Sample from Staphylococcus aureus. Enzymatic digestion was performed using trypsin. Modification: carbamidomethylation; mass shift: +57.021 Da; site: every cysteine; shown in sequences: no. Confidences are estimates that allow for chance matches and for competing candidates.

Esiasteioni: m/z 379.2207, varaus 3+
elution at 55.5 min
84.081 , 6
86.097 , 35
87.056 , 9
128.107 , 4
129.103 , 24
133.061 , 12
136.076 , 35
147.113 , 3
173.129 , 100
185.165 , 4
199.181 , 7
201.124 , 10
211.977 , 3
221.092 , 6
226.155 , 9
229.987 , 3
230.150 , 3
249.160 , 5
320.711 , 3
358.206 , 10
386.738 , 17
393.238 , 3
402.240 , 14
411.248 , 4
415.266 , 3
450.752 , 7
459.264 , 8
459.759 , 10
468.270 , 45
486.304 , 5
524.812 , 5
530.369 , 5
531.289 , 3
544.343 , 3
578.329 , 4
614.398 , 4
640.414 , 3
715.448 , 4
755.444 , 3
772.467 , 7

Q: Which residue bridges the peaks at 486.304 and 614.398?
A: The spacing of 128.094 matches lysine (K), whose residue mass is 128.095.

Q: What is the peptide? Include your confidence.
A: SLYGTKKPKN
P(correct): 99%

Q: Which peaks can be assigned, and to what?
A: a2 (173.129), y8^2+ (468.270), Y immonium (136.076), L/I immonium (86.097), y7^2+ (386.738), y1 (133.061), b2 (201.124), y8-NH3^2+ (459.759), y3 (358.206), int. KP (226.155), N immonium (87.056), y8-H2O^2+ (459.264), y7 (772.467), K-NH3 immonium (84.081), int. YG (221.092), y4 (486.304), y9^2+ (524.812), y5 (614.398), y6 (715.448), int. TK (230.150), int. GTKK (415.266), y7-NH3 (755.444)

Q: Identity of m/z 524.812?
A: The peak at m/z 524.812 is y9^2+: the last 9 residues (LYGTKKPKN), charge 2+.

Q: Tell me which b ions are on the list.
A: b2.

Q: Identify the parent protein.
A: Small ribosomal subunit protein uS12 (rpsL, P0A0G7), residues 128 to 137.